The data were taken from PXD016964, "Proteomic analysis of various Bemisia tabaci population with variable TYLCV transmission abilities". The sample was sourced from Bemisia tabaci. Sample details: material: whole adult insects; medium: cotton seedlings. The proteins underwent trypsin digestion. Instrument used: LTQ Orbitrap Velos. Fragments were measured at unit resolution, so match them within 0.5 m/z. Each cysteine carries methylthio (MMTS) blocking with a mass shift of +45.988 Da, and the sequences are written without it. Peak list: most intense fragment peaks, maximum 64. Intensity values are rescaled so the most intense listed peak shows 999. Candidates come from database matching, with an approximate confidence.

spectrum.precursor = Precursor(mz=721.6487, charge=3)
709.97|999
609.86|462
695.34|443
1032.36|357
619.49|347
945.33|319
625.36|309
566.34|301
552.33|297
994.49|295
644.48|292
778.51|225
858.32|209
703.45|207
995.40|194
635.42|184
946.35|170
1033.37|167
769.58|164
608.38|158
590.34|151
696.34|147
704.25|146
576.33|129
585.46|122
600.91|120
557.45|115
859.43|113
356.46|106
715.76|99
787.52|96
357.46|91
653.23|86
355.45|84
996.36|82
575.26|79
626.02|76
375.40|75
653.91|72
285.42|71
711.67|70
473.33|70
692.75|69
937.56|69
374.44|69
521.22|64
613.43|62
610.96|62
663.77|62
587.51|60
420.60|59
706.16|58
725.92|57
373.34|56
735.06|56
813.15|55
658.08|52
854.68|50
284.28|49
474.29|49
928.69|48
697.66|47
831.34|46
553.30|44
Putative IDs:
* SSDSGRPGSYHSSYSSTTSGR (99%)
Elemental formula: C86H131N29O37 | Monoisotopic mass: 2161.9261 Da | Backbone bonds with an ion: 10 of 20 | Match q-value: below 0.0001 | Protein match: Uncharacterized protein (BEMITA_LOCUS3698, A0A9P0A5B5) | Position in protein: 76-96 | Neutral mass: 2161.924 Da | Order taken from the database: S1-D3, S4-R6, P7-S9, T17-R21
Ions assigned: 521.22 [y5]; 608.38 [y6]; 695.34 [y7]; 858.32 [y8]; 945.33 [y9]; 473.33 [y9++]; 1032.36 [y10]; 585.46 [y11++]; 787.52 [y15++]; 937.56 [y18++]; 625.36 [y18+++]; 831.34 [b9]; 994.49 [b10]; 566.34 [b11++]; 609.86 [b12++]; 653.23 [b13++]; 735.06 [b14++]; 557.45 [b11-H2O++]; 600.91 [b12-H2O++]; 644.48 [b13-H2O++]; 769.58 [b15-H2O++]; 590.34 [b6 or y6-H2O]; 778.51 [b15++ or y15-H2O++]; 715.76 [prec-H2O+++]; 696.34 [y7 M+1]; 859.43 [y8 M+1]; 946.35 [y9 M+1]; 995.40 [b10 M+1]; 1033.37 [y10 M+1]